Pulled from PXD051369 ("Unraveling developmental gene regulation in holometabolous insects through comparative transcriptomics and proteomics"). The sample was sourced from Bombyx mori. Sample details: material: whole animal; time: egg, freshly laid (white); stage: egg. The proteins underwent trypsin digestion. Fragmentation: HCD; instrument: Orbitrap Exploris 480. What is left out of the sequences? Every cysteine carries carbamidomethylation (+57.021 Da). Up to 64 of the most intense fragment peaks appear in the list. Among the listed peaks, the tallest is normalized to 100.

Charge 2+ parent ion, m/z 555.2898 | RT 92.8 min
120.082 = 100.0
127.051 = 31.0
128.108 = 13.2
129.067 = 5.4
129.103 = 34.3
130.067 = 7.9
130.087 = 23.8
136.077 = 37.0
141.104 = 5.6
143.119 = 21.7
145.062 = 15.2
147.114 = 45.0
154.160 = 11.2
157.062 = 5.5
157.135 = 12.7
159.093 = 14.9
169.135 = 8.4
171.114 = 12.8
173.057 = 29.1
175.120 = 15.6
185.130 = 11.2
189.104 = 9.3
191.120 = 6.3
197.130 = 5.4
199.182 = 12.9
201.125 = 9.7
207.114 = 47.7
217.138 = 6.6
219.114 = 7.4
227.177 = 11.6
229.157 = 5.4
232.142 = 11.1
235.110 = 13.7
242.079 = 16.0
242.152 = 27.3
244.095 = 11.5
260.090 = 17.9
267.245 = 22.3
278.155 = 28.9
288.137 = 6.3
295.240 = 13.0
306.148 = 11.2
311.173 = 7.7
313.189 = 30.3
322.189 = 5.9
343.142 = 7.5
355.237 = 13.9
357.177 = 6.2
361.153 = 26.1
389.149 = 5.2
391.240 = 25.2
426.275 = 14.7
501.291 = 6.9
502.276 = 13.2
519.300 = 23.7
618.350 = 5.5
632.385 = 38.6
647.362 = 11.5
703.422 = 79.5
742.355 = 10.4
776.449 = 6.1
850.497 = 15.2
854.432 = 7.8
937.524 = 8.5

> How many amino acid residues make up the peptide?
10 amino acid residues.

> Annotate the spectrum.
147.11 -> y1 +K, 278.16 -> y2 +M, 391.24 -> y3 +L, 519.30 -> y4 +Q, 632.39 -> y5 +L, 703.42 -> y6 +A, 850.50 -> y7 +F, 937.52 -> y8 +S, 173.06 -> b2 +GD, 260.09 -> b3 +S, 129.10 -> y1-H2O, 130.09 -> y1-NH3, 501.29 -> y4-H2O, 502.28 -> y4-NH3, 242.08 -> b3-H2O, 389.15 -> b4-H2O, 145.06 -> a2, 157.14 -> int. AL-CO, 185.13 -> int. AL, 191.12 -> int. FA-CO, 207.11 -> int. SF-CO, 219.11 -> int. FA, 235.11 -> int. SF, 242.15 -> int. LQ, 288.14 -> int. SFA-H2O, 306.15 -> int. SFA, 313.19 -> int. ALQ, 355.24 -> int. LQL, 426.28 -> int. ALQL, 120.08 -> F immonium

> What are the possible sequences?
{"GDSFALQLMK": "99%"}

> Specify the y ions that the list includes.
y1, y2, y3, y4, y5, y6, y7 and y8.

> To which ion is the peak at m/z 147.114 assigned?
mz=147.114; ion=y1; description=the last residue (K), charge 1+

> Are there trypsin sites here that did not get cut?
No, none.